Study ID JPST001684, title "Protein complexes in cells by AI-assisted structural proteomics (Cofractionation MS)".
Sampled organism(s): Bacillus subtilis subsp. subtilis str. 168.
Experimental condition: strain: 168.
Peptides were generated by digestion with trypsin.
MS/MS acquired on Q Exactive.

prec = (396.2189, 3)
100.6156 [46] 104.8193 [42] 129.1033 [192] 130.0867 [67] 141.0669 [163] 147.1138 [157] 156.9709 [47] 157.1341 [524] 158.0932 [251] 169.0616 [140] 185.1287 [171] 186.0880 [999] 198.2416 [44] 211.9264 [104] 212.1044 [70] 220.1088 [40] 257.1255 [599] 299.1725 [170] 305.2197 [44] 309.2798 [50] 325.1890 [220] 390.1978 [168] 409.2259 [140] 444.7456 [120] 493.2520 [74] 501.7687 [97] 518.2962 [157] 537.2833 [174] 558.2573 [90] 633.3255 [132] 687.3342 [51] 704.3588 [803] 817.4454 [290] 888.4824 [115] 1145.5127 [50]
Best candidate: IANAIADKNEK
ID confidence: 99%
Not ruled out: none close
Modified residues: none; Chemical formula: C50H87N15O18; Theoretical neutral mass: 1185.6354 Da; Precursor error: -0.4 ppm; Share of listed intensity explained: 83%; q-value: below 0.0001; From protein: Phenylalanine--tRNA ligase alpha subunit (pheS, P17921); Protein's organism: Bacillus subtilis
Interpreted peaks:
147.1138	y1
390.1978	y3
518.2962	y4
633.3255	y5
704.3588	y6
817.4454	y7
409.2259	y7^2
888.4824	y8
444.7456	y8^2
501.7687	y9^2
537.2833	y10^2
185.1287	b2
299.1725	b3
129.1033	y1-H2O
130.0867	y1-NH3
687.3342	y6-NH3
493.2520	y9-NH3^2
157.1341	a2
158.0932	internal-AN-CO
186.0880	internal-AN
257.1255	internal-ANA